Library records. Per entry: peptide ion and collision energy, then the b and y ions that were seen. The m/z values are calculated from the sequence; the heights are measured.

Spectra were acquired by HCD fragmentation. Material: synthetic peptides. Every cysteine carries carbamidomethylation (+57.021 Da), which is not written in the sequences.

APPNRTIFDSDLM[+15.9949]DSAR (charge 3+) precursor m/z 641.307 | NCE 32
169.097 14 b2
175.119 4 y1
333.188 13 y3
354.671 1 y6^2
448.215 9 y4
595.250 14 y5
637.342 1 b6
708.334 8 y6
750.426 5 b7
823.361 5 y7
828.886 4 y14^2
877.412 100 y15^2
897.494 1 b8
910.393 10 y8
925.939 5 y16^2
1012.521 3 b9
1025.420 6 y9
1172.489 3 y10
1214.580 7 b11

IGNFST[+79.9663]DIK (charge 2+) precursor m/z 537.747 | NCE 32
147.113 30 y1
171.113 35 b2
260.197 42 y2
285.156 28 b3
375.224 13 y3
395.673 3 y6^2
432.224 6 b4
556.238 4 y4
643.270 20 y5
790.338 27 y6
815.297 4 b7
904.381 23 y7
961.403 100 y8

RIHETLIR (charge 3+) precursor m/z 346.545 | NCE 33
175.119 79 y1
201.147 3 y3^2
204.129 42 b3^2
268.651 18 b4^2
270.192 71 b2
288.203 55 y2
319.174 9 b5^2
375.716 3 b6^2
384.722 5 y6^2
401.287 63 y3
407.251 100 b3
441.264 3 y7^2
502.335 75 y4
536.294 9 b4
631.377 34 y5
637.342 4 b5
750.426 3 b6
768.436 1 y6

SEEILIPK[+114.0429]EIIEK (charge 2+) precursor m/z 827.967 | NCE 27
147.113 1 y1
217.082 8 b2
276.155 2 y2
346.124 24 b3
389.239 2 y3
459.209 27 b4
485.782 6 y7^2
502.324 2 y4
542.324 2 y8^2
572.293 31 b5
631.366 1 y5
655.408 2 y10^2
685.377 10 b6
719.929 1 y11^2
873.504 1 y6
970.557 100 y7
1083.641 29 y8
1196.725 21 y9
1309.809 3 y10
1438.852 1 y11

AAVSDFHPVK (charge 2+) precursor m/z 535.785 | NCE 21
143.081 23 b2
147.113 8 y1
242.150 25 b3
246.181 1 y2
329.182 6 b4
343.234 29 y3
415.214 8 y7^2
444.209 5 b5
464.748 100 y8^2
480.293 6 y4
500.267 23 y9^2
591.277 3 b6
627.361 12 y5
728.336 18 b7
742.388 14 y6
829.420 66 y7
924.457 6 b9
928.489 22 y8

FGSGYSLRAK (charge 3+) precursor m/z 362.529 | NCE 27
147.113 12 y1
205.097 18 b2
218.150 4 y2
287.687 6 y5^2
292.129 2 b3
369.219 26 y6^2
374.251 12 y3
397.730 41 y7^2
441.246 51 y8^2
469.756 87 y9^2
487.335 24 y4
574.367 100 y5
737.430 22 y6
794.452 33 y7

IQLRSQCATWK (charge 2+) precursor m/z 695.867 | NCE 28
147.113 39 y1
242.150 15 b2
333.192 68 y2
434.240 16 y3
529.774 6 b9^2
575.295 8 y9^2
639.325 7 y10^2
880.398 5 y7
886.456 7 b7
957.493 34 b8
1058.541 100 b9
1244.620 36 b10

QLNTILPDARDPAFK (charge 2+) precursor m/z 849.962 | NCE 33
147.113 12 y1
242.150 25 b2
294.181 21 y2
356.193 10 b3
365.218 4 y3
457.241 17 b4
462.271 50 y4
508.762 5 y9^2
565.304 4 y10^2
570.325 6 b5
577.298 3 y5
729.391 5 y13^2
733.399 3 y6
804.436 71 y7
919.463 6 y8
1016.516 100 y9
1129.600 60 y10
1237.654 23 b11
1242.684 17 y11
1343.732 13 y12
1405.743 2 b13
1457.775 19 y13

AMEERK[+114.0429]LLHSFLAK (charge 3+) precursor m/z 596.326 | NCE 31
147.113 85 y1
203.085 22 b2
218.150 36 y2
331.234 7 y3
351.700 25 y6^2
408.242 4 y7^2
478.302 9 y4
486.750 10 b7^2
543.292 8 b8^2
565.334 43 y5
611.822 39 b9^2
655.338 35 b10^2
663.904 11 y10^2
702.393 54 y6
728.425 29 y11^2
728.872 58 b11^2
785.414 87 b12^2
792.946 100 y12^2
815.477 20 y7
820.932 79 b13^2
858.467 33 y13^2
972.493 13 b7
1085.577 20 b8

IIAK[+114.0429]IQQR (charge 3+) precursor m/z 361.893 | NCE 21
175.119 6 y1
216.122 1 y3^2
227.175 17 b2
270.679 2 b4^2
272.664 1 y4^2
298.213 1 b3
303.178 14 y2
393.733 17 y5^2
429.251 100 y6^2
431.236 31 y3
485.793 37 y7^2
540.350 5 b4
544.320 46 y4
786.458 6 y5
857.495 3 y6

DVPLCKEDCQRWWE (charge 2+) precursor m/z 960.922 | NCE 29
148.060 2 y1
215.103 3 b2
312.155 5 b3
334.140 2 y2
585.270 2 b5
668.791 2 y9^2
676.320 4 y4
701.316 2 b11^2
748.806 14 y10^2
794.356 3 b12^2
804.379 2 y5
805.348 5 y11^2
842.408 2 b7
853.874 100 y12^2
903.409 18 y13^2
957.435 2 b8
964.409 8 y6
1079.436 6 y7
1208.479 9 y8
1336.574 5 y9
1496.604 2 y10

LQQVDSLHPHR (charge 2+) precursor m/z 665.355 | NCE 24
175.119 22 y1
242.150 33 b2
370.208 22 b3
409.231 100 y3
544.783 44 y9^2
546.290 33 y4
608.813 22 y10^2
746.406 22 y6
861.433 33 y7
921.479 56 b8
960.501 22 y8
1088.560 56 y9